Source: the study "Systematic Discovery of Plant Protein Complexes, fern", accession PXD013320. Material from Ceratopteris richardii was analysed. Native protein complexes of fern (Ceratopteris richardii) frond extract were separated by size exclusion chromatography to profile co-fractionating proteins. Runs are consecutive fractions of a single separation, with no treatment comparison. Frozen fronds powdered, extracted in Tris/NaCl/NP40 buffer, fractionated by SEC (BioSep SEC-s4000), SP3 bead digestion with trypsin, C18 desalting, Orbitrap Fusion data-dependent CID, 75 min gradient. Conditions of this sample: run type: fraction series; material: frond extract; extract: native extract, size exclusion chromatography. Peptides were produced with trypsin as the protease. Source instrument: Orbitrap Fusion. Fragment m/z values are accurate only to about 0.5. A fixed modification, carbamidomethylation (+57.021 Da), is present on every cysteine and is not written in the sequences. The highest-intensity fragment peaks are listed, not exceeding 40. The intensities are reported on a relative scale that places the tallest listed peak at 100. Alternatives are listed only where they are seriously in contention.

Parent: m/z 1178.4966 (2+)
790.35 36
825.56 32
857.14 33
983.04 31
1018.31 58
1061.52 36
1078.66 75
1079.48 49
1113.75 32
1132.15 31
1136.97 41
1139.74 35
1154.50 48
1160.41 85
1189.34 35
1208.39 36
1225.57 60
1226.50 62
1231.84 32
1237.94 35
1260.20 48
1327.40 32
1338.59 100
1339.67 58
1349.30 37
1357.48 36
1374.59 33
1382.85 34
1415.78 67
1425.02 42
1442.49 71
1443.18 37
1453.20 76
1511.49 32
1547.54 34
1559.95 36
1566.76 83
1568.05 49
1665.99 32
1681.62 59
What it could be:
- AEEDDDDLDLFGEETEEEKK: 0.90
Mods: none
Molecular formula: C97H146N22O46
Mass error: +1.1 ppm
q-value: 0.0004
Order not shown by the fragments: A1-D6, L8-D9, F11-K20
Ion assignments:
- b7+, 790.35
- b9+, 1018.31
- y9+ or y18++, 1078.66
- y10+, 1225.57
- y11+, 1338.59
- y11+ M+1, 1339.67
- y13+, 1566.76
- y14+, 1681.62